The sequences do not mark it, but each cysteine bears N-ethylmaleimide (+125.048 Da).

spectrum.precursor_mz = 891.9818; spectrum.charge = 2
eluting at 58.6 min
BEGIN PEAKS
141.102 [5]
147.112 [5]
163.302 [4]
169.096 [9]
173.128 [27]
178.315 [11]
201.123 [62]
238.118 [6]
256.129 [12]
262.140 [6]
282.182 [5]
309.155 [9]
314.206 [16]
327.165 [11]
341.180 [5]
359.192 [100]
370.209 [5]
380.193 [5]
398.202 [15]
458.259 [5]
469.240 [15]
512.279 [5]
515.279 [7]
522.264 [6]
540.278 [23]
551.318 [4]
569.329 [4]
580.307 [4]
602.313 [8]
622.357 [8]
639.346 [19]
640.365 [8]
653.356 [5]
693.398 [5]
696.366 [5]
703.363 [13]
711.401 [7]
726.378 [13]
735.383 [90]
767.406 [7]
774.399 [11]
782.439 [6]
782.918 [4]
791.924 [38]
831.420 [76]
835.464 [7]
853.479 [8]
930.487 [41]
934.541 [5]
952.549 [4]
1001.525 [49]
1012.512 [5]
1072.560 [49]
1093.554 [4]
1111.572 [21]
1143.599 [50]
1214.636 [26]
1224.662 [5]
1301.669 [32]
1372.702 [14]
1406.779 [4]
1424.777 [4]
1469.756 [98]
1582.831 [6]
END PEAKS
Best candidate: TVLPASAAAAVGATSGVPDK
Reliability: high
Modifications: none; Formula: C77H131N21O27; Monoisotopic mass: 1781.9523 Da; Explained intensity: 87%; Bond coverage: 18 of 19; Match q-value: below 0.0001; Specificity: one end was not made by the enzyme; Residues whose order the peaks leave open: T1-V2
Peak identities: [(147.112, "y_1"), (262.140, "y_2"), (359.192, "y_3"), (458.259, "y_4"), (515.279, "y_5"), (602.313, "y_6"), (703.363, "y_7"), (774.399, "y_8"), (831.420, "y_9"), (930.487, "y_10"), (1001.525, "y_11"), (1072.560, "y_12"), (1143.599, "y_13"), (1214.636, "y_14"), (1301.669, "y_15"), (1372.702, "y_16"), (1469.756, "y_17"), (735.383, "y_17^2+"), (1582.831, "y_18"), (791.924, "y_18^2+"), (201.123, "b_2"), (314.206, "b_3"), (569.329, "b_6"), (640.365, "b_7"), (711.401, "b_8"), (782.439, "b_9"), (853.479, "b_10"), (952.549, "b_11"), (1424.777, "b_17"), (341.180, "y_3-18"), (726.378, "y_17-18^2+"), (782.918, "y_18-18^2+"), (551.318, "b_6-18"), (622.357, "b_7-18"), (693.398, "b_8-18"), (835.464, "b_10-18"), (934.541, "b_11-18"), (173.128, "a_2"), (141.102, "int. PA-28"), (169.096, "int. PA"), (238.118, "int. PAS-18"), (256.129, "int. PAS"), (282.182, "int. LPA"), (327.165, "int. PASA"), (398.202, "int. PASAA"), (469.240, "int. PASAAA")]

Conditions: The study's record names Yarrowia lipolytica and Rhodotorula toruloides. Sample details: strain: IFO0880; material: cells; method: label-free data-dependent acquisition, Orbitrap Fusion Lumos. Protein digestion was performed with trypsin. Peptide fragmentation: HCD.